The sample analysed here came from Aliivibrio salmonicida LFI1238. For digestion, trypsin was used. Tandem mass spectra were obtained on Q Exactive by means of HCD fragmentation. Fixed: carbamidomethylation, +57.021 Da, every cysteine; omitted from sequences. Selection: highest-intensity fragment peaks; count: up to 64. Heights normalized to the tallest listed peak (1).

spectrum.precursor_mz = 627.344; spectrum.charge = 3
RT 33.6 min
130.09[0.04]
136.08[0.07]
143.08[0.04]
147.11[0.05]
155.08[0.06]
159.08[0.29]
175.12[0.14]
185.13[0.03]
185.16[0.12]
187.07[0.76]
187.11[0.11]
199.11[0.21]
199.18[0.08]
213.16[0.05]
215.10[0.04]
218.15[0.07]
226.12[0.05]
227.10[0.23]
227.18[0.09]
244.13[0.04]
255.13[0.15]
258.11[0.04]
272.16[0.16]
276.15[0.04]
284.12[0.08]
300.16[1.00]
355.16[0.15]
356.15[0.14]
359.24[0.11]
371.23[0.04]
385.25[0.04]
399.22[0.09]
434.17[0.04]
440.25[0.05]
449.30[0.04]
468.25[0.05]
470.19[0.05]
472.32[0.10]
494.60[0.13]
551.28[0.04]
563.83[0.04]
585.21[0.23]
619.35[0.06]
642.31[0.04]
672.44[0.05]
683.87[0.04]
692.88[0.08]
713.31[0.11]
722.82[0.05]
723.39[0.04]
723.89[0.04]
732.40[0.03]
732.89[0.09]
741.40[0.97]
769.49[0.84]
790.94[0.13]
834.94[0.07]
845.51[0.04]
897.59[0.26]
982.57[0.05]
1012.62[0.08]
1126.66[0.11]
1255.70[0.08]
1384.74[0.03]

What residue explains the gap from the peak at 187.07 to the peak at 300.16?
The interval measures 113.09 and matches leucine or isoleucine (L/I), residue mass 113.08.

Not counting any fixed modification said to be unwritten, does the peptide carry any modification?
None to report.

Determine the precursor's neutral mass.
Mass (neutral) 1879.010 Da, computed as (m/z − 1.00728) × 3.

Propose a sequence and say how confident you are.
DALVPEENDKPTVIALR - high

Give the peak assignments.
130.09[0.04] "?"
136.08[0.07] "?"
143.08[0.04] "?"
147.11[0.05] "?"
155.08[0.06] "?"
159.08[0.29] "a2"
175.12[0.14] "y1"
185.13[0.03] "internal AL"
185.16[0.12] "internal LV-CO"
187.07[0.76] "b2"
187.11[0.11] "?"
199.11[0.21] "internal PT"
199.18[0.08] "?"
213.16[0.05] "internal LV"
215.10[0.04] "?"
218.15[0.07] "?"
226.12[0.05] "?"
227.10[0.23] "internal PE"
227.18[0.09] "?"
244.13[0.04] "internal DK"
255.13[0.15] "?"
258.11[0.04] "?"
272.16[0.16] "a3"
276.15[0.04] "?"
284.12[0.08] "?"
300.16[1.00] "b3"
355.16[0.15] "?"
356.15[0.14] "internal PEE"
359.24[0.11] "y3"
371.23[0.04] "a4"
385.25[0.04] "y7 2+"
399.22[0.09] "b4"
434.17[0.04] "?"
440.25[0.05] "?"
449.30[0.04] "y8 2+"
468.25[0.05] "?"
470.19[0.05] "internal PEEN"
472.32[0.10] "y4"
494.60[0.13] "?"
551.28[0.04] "?"
563.83[0.04] "y10 2+"
585.21[0.23] "internal PEEND"
619.35[0.06] "y11-H2O 2+"
642.31[0.04] "?"
672.44[0.05] "y6"
683.87[0.04] "y12-H2O 2+"
692.88[0.08] "y12 2+"
713.31[0.11] "internal PEENDK"
722.82[0.05] "?"
723.39[0.04] "?"
723.89[0.04] "?"
732.40[0.03] "y13-H2O 2+"
732.89[0.09] "y13-NH3 2+"
741.40[0.97] "y13 2+"
769.49[0.84] "y7"
790.94[0.13] "y14 2+"
834.94[0.07] "?"
845.51[0.04] "?"
897.59[0.26] "y8"
982.57[0.05] "?"
1012.62[0.08] "y9"
1126.66[0.11] "y10"
1255.70[0.08] "y11"
1384.74[0.03] "y12"

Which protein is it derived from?
DNA-directed RNA polymerase subunit omega (rpoZ, B6EPJ3), residues 36 to 52.

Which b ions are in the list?
b2, b3 and b4.

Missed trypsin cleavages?
The peptide contains none.